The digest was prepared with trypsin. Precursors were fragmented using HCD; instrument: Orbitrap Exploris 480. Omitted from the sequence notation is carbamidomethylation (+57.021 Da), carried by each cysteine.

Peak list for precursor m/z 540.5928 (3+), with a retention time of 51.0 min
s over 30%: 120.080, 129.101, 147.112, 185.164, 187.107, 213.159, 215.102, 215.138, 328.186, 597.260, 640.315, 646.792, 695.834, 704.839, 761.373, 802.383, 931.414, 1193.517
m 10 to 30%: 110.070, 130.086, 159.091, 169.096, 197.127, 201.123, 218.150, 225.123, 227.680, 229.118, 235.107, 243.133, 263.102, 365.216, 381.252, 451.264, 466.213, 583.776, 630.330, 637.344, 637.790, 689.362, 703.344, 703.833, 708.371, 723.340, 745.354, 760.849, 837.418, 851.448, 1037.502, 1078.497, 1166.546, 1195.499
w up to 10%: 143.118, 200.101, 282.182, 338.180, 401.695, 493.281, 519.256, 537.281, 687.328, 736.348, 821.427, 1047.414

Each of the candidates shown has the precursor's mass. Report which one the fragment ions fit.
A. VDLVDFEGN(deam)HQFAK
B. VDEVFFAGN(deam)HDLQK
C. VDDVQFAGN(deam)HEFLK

Option A, VDLVDFEGN(deam)HQFAK.

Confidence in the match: 0.98
Ions assigned: 110.070 -> imm(H), 120.080 -> imm(F), 129.101 -> y1-H2O, 130.086 -> y1-NH3, 147.112 -> y1, 185.164 -> int LV-CO, 187.107 -> a2, 201.123 -> y2-NH3, 213.159 -> int LV, 215.102 -> b2, 218.150 -> y2, 229.118 -> int DL, 235.107 -> int DF-CO, 263.102 -> int DF, 328.186 -> b3, 365.216 -> y3, 401.695 -> y7²⁺, 466.213 -> y8²⁺, 493.281 -> y4, 597.260 -> y10²⁺, 630.330 -> y5, 637.790 -> y11-H2O²⁺, 646.792 -> y11²⁺, 689.362 -> b6, 703.344 -> y12²⁺, 745.354 -> y6, 760.849 -> y13²⁺, 802.383 -> y7, 931.414 -> y8, 1078.497 -> y9, 1193.517 -> y10